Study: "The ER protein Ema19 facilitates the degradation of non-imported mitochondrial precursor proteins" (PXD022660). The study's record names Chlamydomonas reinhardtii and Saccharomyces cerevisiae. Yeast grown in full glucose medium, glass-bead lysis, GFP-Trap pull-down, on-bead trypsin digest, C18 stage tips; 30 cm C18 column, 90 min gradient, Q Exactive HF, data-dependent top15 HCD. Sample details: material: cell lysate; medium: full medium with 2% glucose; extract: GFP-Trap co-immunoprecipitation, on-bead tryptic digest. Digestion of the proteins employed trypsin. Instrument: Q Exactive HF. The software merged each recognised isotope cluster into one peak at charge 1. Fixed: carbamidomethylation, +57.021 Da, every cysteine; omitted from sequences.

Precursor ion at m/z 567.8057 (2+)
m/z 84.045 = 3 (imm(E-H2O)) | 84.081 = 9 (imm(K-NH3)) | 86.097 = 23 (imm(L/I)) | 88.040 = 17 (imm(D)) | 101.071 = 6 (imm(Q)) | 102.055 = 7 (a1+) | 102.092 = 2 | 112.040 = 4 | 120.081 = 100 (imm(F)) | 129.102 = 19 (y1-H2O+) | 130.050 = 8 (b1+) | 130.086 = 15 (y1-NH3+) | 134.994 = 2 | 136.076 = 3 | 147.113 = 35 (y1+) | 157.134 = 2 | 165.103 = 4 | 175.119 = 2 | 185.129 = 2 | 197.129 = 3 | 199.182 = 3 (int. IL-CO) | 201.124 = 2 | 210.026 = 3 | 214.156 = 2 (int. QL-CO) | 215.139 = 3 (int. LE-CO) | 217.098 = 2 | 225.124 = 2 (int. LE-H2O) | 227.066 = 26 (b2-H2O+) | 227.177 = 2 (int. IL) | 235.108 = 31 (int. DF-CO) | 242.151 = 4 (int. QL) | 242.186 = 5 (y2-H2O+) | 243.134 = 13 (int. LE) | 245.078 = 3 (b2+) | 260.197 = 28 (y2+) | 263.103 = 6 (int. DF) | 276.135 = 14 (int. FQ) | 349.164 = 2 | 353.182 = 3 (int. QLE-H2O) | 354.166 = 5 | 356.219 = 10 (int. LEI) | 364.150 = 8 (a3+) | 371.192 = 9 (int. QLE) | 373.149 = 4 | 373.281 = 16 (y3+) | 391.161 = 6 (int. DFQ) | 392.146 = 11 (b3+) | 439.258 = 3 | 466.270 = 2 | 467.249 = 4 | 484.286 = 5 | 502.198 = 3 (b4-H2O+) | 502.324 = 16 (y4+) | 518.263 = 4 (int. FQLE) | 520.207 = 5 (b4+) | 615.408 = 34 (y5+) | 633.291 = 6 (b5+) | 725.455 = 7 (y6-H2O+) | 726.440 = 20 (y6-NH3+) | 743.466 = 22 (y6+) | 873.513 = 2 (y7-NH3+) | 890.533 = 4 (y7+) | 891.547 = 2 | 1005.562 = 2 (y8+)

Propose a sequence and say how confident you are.
[Acetyl]-SDFQLEILK [99%]

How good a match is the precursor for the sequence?
The mass error is 0.0 ppm, as the calculated m/z is 567.8057.

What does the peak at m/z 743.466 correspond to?
Ion y6+ is the peak at m/z 743.466: the last 6 residues (QLEILK), charge 1+.